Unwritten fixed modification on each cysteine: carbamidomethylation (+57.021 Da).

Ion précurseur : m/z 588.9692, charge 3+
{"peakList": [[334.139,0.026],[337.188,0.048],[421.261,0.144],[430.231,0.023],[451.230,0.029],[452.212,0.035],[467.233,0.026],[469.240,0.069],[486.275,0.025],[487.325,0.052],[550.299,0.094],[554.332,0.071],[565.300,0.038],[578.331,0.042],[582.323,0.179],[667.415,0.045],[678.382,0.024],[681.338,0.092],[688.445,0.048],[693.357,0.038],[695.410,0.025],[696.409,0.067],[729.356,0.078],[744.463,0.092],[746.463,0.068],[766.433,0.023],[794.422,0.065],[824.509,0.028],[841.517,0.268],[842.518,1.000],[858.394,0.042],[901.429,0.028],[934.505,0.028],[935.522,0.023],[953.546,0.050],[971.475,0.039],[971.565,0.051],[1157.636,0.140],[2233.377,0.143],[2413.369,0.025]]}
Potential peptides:
* HEIAVMLLEGGANPDAK [0.90]
Modified residues: none | Error: -1.0 ppm | Matched intensity: 15% | Bonds covered: 8 of 16 | Protein match: 26S proteasome non-ATPase regulatory subunit 10 (PSMD10, O75832) | Residues: 119-135 | Protein's organism: Homo sapiens | Precursor neutral mass: 1763.886 Da
Labelled peaks: [(430.23, "y4"), (451.23, "b4"), (550.30, "b5"), (681.34, "b6"), (693.36, "y14^2+"), (729.36, "y8"), (794.42, "b7"), (858.39, "y9"), (971.48, "y10")]

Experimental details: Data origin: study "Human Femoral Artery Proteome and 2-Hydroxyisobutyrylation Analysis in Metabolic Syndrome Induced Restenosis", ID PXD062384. The sample under study is from Homo sapiens. Proteolysis: trypsin. MS instrument: timsTOF Pro. Note that fragments of known charge are reported as if singly charged.